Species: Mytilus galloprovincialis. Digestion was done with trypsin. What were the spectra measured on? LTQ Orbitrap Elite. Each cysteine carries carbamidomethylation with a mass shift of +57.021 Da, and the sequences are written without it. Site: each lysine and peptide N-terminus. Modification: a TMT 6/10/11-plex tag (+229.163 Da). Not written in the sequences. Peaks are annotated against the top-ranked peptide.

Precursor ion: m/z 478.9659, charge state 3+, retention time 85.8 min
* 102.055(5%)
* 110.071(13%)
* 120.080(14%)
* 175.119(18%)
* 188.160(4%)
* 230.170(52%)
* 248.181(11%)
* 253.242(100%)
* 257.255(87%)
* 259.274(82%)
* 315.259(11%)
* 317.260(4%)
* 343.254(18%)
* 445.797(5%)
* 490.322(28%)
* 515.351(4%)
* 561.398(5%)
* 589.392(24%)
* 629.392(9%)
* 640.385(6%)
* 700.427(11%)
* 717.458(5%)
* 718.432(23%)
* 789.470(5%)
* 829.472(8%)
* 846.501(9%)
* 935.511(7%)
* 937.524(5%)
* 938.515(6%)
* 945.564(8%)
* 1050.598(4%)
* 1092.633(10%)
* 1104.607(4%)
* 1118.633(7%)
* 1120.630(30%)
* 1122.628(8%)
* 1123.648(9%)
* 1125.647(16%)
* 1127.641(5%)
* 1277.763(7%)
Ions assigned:
m/z 175.12: y1
m/z 717.46: y4
m/z 846.50: y5
m/z 945.56: y6
m/z 1092.63: y7
m/z 343.25: b1
m/z 490.32: b2
m/z 589.39: b3
m/z 718.43: b4
m/z 789.47: b5
m/z 515.35: y2-NH3
m/z 629.39: y3-NH3
m/z 829.47: y5-NH3
m/z 700.43: b4-H2O
m/z 315.26: a1
m/z 561.40: a3
m/z 102.06: imm E
m/z 120.08: imm F
m/z 230.17: whole tag
Putative peptide: LFVEANKR
Estimated probability: 99%
Elemental formula: C60[13C]8H113N15[15N]2O16; Monoisotopic mass: 1433.8760 Da; Matched intensity: 39%; Bond coverage: 6 of 7; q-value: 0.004; From protein: Uncharacterized protein (MGAL_10B032120, A0A8B6CYA5); Location: 499-506; Species: Mytilus galloprovincialis; Observed mass: 1433.876 Da; Order not fixed by the main ion series: N6-K7